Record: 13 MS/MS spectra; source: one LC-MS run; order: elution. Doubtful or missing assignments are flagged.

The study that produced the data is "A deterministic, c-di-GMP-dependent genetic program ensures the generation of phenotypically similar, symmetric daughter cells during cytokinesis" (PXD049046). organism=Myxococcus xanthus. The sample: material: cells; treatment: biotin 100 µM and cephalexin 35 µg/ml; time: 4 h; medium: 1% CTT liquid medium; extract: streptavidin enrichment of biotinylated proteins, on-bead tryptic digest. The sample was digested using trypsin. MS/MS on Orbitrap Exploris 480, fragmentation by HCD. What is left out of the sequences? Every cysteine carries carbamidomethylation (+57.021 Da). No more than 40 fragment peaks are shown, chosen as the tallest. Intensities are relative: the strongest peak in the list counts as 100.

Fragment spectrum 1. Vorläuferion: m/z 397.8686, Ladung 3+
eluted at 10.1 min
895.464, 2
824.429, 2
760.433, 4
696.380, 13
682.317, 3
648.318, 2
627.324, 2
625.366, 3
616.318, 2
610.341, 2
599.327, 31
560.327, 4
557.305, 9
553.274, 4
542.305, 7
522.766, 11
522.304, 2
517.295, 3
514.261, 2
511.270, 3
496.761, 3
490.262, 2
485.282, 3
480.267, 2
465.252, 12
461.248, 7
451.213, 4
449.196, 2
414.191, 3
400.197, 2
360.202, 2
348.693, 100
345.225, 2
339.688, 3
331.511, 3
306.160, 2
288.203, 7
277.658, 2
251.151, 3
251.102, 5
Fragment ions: 465.25 y8++, 522.77 y9++, 514.26 y9-NH3++
Leading candidate: FDTRPGYHAK
Estimated confidence: about even
Likely co-fragmented peptide: VPGGPNVR, 2+, precursor 398.23. Ions: 485.28 y4, 542.31 y5, 599.33 y6, 696.38 y7

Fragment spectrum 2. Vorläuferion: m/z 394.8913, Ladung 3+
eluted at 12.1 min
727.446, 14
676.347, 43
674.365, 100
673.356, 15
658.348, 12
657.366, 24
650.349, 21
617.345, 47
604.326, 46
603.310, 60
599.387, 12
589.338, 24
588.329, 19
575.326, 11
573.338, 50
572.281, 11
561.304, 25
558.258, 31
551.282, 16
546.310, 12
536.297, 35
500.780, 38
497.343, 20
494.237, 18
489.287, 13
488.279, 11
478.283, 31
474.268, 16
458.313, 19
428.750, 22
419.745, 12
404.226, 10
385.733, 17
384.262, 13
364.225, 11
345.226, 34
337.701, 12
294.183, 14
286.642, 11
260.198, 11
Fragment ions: 558.26 y5, 384.26 b4, 497.34 b5
Leading candidate: KALALQPNDGR
Estimated confidence: about even

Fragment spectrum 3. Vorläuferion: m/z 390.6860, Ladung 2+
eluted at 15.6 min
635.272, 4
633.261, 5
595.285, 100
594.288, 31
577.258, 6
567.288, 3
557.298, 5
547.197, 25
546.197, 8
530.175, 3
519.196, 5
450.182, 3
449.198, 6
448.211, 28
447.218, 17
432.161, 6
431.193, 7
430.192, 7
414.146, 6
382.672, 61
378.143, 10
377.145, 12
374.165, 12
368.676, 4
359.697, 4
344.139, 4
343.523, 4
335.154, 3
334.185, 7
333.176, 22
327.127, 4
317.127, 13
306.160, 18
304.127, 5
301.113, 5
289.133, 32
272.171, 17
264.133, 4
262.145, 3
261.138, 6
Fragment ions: -
Leading candidate: no reliable match

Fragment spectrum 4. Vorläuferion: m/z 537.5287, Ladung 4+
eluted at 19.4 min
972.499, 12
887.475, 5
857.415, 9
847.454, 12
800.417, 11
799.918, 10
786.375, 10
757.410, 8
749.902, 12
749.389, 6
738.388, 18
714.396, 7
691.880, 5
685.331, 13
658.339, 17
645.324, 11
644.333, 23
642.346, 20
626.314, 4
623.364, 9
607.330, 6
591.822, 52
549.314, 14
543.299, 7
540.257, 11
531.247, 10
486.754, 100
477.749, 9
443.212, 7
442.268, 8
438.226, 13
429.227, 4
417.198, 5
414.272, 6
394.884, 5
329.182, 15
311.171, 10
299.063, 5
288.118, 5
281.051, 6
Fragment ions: -
Leading candidate: not identified

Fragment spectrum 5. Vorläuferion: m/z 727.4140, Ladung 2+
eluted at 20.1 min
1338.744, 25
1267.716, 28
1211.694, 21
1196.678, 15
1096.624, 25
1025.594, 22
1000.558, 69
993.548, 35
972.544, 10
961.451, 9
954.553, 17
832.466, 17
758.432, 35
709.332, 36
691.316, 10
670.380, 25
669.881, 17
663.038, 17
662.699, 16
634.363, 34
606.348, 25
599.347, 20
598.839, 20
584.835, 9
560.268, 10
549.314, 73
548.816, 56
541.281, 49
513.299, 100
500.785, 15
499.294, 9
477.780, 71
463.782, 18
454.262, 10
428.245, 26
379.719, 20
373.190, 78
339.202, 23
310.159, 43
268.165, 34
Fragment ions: -
Leading candidate: no confident match

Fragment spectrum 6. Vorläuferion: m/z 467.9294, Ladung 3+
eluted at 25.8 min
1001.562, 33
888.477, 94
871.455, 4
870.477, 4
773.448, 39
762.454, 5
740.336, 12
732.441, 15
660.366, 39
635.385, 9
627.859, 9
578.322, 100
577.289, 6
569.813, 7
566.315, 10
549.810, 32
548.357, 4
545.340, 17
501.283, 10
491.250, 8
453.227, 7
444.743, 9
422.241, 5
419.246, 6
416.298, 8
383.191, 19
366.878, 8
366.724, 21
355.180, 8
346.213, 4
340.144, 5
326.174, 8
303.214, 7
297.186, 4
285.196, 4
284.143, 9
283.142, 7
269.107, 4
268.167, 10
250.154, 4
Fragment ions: -
Leading candidate: unidentified

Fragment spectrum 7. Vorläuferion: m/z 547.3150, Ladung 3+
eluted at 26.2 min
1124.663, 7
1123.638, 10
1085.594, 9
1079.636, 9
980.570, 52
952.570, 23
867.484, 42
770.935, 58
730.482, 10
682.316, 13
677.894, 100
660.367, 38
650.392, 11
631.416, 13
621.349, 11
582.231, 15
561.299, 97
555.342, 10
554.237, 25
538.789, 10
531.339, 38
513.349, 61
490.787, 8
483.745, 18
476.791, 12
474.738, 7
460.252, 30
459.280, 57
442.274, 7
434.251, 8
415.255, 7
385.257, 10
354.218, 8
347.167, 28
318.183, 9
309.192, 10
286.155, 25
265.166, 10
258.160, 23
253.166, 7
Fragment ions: -
Leading candidate: unknown

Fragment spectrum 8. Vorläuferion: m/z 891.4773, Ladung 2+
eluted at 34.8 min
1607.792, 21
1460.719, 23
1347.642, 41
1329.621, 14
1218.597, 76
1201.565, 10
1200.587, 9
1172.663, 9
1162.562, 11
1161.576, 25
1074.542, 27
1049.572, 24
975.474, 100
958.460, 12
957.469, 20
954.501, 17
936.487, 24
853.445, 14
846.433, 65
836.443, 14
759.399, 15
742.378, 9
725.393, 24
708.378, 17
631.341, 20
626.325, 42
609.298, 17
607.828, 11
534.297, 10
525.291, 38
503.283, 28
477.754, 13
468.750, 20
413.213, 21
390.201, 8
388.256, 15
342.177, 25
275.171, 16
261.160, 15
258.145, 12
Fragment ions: -
Leading candidate: no confident match
Several fragments fit a peptide of similar m/z: NVQANVVGATIFLEGSVESQQDLQK, 3+, precursor 892.13. Ions: 275.17 y2, 342.18 b3, 388.26 y3, 413.21 b4, 503.28 y4, 626.33 b6, 631.34 y5, 725.39 b7, 759.40 y6, 846.43 y7, 954.50 b10, 975.47 y8, 1074.54 y9, 1161.58 y10, 1218.60 y11, 1347.64 y12, 1460.72 y13, 1607.79 y14

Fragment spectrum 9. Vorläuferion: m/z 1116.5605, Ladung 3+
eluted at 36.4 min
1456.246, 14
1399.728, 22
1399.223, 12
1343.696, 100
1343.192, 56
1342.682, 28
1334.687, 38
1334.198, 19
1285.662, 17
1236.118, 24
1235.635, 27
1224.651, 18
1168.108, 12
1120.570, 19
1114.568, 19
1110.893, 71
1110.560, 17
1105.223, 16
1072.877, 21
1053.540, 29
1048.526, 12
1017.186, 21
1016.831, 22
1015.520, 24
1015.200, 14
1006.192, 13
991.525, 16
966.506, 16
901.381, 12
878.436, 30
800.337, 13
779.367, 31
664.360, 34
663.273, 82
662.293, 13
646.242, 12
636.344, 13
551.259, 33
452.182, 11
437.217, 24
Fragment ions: -
Leading candidate: no reliable match

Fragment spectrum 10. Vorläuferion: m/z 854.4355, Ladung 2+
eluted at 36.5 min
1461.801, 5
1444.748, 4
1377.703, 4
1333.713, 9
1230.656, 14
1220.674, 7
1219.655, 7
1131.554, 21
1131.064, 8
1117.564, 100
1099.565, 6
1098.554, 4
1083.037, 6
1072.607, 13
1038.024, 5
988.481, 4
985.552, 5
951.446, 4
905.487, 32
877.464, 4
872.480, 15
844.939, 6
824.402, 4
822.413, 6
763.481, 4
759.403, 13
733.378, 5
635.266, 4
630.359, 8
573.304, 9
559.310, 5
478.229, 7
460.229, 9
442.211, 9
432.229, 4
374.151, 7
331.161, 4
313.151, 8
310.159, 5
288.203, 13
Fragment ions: 905.49 y9, 1117.56 y11, 1230.66 y12, 1377.70 y13, 331.16 b4, 478.23 b5, 1099.57 y11-H2O, 759.40 y15-H2O++, 313.15 b4-H2O, 573.30 b6-H2O
Leading candidate: TAASFLPDPFSALSGAR
Estimated confidence: highly likely
Monoisotopic mass: 1706.8628 Da
Backbone bonds with an ion: 4 of 16
Taxon: Myxococcus xanthus
Stretches of unproven order: T1-S4, P7-D8, P9-R17

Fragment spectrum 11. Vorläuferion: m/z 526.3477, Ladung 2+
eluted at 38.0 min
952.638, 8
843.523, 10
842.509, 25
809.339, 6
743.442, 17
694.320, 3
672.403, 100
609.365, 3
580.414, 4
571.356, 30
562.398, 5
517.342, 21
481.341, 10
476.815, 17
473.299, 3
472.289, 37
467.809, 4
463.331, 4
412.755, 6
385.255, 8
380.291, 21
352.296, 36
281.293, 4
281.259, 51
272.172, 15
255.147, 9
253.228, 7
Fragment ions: -
Leading candidate: none found

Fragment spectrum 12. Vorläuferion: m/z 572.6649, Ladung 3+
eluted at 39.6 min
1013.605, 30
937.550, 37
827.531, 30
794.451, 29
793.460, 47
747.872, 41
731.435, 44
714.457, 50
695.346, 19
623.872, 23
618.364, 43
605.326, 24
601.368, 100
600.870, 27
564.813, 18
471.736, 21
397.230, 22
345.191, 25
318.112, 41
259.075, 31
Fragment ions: -
Leading candidate: none found

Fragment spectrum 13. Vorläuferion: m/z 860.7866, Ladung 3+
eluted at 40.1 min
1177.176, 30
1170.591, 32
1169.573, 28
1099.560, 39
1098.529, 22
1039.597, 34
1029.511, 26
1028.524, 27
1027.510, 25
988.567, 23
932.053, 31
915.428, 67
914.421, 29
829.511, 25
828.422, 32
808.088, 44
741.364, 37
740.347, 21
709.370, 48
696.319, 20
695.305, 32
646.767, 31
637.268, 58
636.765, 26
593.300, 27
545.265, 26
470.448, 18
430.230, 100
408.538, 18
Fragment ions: -
Leading candidate: no peptide assigned